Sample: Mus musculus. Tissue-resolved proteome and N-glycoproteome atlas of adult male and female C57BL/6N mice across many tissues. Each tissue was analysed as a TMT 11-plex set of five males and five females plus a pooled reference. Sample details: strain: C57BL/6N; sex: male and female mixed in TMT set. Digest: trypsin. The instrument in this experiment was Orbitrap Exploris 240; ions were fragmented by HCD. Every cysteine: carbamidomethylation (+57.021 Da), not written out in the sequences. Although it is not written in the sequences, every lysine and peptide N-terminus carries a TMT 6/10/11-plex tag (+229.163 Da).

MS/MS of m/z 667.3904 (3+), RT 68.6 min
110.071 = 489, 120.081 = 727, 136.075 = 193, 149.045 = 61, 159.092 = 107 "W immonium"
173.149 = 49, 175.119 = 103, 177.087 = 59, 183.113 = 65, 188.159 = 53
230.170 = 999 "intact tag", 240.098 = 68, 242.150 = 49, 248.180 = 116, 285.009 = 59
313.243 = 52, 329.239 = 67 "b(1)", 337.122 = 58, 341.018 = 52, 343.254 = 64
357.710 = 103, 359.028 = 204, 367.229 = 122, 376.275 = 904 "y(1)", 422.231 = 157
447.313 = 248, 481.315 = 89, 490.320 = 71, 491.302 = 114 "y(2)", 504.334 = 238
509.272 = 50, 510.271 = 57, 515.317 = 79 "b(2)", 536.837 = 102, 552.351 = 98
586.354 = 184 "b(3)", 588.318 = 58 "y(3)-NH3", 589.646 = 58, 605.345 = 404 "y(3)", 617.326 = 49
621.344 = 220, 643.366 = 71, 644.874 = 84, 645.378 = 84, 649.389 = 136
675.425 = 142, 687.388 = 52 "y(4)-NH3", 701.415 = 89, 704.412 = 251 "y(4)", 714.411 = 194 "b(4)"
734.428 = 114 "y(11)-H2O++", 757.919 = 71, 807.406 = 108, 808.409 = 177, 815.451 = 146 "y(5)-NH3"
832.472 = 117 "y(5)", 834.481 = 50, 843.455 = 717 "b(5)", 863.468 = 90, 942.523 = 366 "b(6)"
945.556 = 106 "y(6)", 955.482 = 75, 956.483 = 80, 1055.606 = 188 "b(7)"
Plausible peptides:
  VWAQEVLLQVNDK | 0.99
Elemental formula: C86[13C]8H152N20[15N]2O25 | Intensity explained: 49% | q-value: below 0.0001 | Protein: Epidermal growth factor receptor kinase substrate 8-like protein 2 (Eps8l2, Q99K30) | Location: 87-99 | Residues the ladder does not order: none